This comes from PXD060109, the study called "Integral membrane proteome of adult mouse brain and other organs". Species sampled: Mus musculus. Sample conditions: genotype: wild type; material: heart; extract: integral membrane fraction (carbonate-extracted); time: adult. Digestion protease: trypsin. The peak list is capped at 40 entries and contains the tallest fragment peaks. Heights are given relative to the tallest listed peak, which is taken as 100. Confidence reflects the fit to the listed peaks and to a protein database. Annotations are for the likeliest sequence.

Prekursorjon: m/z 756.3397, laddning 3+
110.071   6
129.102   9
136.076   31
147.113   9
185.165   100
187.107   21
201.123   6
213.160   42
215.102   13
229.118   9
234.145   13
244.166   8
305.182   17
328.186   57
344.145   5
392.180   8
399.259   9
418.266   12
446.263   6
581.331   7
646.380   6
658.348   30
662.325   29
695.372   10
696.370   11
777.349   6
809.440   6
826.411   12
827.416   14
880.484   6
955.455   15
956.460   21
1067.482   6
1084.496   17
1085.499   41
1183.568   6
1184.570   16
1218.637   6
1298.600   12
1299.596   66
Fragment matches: y1+ +K 147.113 | y4+ +AVE 446.263 | y6+ +SI 646.380 | y7+ +Y 809.440 | y8+ +A 880.484 | b2+ +LD 229.118 | b3+ +Y 392.180 | y1-H2O+ 129.102 | a2+ 201.123 | imm Y 136.076
Suggested sequence: LDYVSM[+15.9949]MC[+57.0215]NEQAYSIAVEK
Estimated probability: 45%
Close rivals: LDYVSMM[+15.9949]C[+57.0215]NEQAYSIAVEK 45%
Positional isomers that this scan does not fully resolve.
Source protein: NADH dehydrogenase [ubiquinone] iron-sulfur protein 2, mitochondrial (Ndufs2, Q91WD5)
Protein's organism: Mus musculus
Precursor neutral mass: 2265.997 Da
Probably mixed in: LVDVEEMNYLASK, charge 2, m/z 755.88; its peaks: b2+ 213.160 | y2+ 234.145 | y3+ 305.182 | b3+ 328.186 | y4+ 418.266 | y5+ 581.331 | y6+ 695.372 | y7+ 826.411 | y8+ 955.455 | y9+ 1084.496 | y10+ 1183.568 | y11+ 1298.600